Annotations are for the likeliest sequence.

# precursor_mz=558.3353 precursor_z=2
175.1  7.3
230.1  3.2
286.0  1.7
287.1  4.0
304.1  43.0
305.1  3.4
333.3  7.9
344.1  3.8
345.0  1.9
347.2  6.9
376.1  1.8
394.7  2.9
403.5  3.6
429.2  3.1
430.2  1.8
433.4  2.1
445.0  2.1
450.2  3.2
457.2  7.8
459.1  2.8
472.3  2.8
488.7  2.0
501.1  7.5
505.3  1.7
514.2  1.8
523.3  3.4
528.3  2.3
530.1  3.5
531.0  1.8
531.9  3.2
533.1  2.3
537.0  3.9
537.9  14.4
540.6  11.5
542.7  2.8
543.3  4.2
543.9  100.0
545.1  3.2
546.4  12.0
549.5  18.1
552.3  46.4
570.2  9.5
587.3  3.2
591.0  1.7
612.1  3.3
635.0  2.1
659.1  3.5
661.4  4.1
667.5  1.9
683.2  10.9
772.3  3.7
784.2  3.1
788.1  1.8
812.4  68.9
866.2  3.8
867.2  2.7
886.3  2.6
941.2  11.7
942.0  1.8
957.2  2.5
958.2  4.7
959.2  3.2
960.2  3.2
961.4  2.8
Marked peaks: b5 812.4, b3-H2O 552.3, y2 304.1, parent-H2O²⁺ 549.5, y4 546.4, b6 941.2, b4 683.2, b3 570.2, b2 457.2, y1 175.1, b1 344.1, y6 772.3, a2 429.2, b6 13C 942.0
Peptide candidates: {"[+229.1629]-NIILEER": "50%", "[+229.1629]-NLILEER": "50%"}
Measured neutral mass: 1114.656 Da

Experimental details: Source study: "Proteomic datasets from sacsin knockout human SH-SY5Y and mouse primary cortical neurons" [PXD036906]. Organism(s): Mus musculus. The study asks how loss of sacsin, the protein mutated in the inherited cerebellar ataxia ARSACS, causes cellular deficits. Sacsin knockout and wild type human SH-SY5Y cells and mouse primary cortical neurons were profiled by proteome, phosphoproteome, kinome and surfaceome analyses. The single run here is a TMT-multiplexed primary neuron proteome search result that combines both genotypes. Protease for the digest: trypsin. Fragmentation was carried out by CID. Expect fragment mass errors of up to 0.5 m/z.